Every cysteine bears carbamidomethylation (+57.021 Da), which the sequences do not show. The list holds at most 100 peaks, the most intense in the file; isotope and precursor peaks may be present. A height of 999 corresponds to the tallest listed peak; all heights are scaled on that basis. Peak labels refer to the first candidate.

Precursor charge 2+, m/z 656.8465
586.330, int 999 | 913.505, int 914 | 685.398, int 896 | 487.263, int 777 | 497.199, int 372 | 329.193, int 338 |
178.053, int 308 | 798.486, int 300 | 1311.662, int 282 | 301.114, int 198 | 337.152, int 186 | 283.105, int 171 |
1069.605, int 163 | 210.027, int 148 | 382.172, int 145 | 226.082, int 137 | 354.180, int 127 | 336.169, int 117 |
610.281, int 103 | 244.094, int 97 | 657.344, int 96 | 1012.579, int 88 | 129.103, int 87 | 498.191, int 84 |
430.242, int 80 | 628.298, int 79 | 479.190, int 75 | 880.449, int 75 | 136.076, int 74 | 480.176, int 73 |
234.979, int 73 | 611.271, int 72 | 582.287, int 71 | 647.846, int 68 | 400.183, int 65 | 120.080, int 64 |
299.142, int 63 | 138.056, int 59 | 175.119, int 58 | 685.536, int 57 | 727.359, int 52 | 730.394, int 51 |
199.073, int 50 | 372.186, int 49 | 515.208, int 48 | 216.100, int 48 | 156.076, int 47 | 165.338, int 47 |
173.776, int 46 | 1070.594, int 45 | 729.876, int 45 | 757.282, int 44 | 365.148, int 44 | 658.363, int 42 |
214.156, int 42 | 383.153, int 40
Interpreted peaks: y6 = 586.330 | y9 = 913.505 | y7 = 685.398 | y5 = 487.263 | b5-H2O = 497.199 | y3 = 329.193 | y8 = 798.486 | b3 = 301.114 | b3-H2O = 283.105 | y11 = 1069.605 | b4-H2O = 382.172 | b2-H2O = 226.082 | b6-H2O = 610.281 | b2 = 244.094 | y10 = 1012.579 | b5-NH3 = 498.191 | y4 = 430.242 | b6 = 628.298 | b6-NH3 = 611.271 | p-H2O++ = 647.846 | b4 = 400.183 | y1 = 175.119 | b7 = 727.359 | a4 = 372.186 | b5 = 515.208 | a2 = 216.100 | b4-NH3 = 383.153
Proposed sequence: ENGVDIVVGTPGR, 99%
Molecular formula: C55H93N17O20
Calculated monoisotopic mass: 1311.6783 Da
Share of listed intensity explained: 72%
Bond coverage: 10 of 12
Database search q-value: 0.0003
Protein match: ATP-dependent RNA helicase DDX1 (DDX1, Q92499)
Residues: 337-349
Precursor neutral mass: 1311.678 Da
Cleavage: one end was not made by the enzyme
Order not fixed by the main ion series: E1-N2, P11-G12

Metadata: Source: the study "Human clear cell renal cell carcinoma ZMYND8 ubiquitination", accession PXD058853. The sample derives from Homo sapiens. Conditions of this sample: strain: HEK293T; material: cell lysate immunoprecipitate; genotype: overexpression of tagged ZMYND8, ubiquitin and SPOP. Proteins were digested with trypsin. Source instrument: LTQ Orbitrap Elite. Charge deconvolution was applied to those fragments whose charge was readable.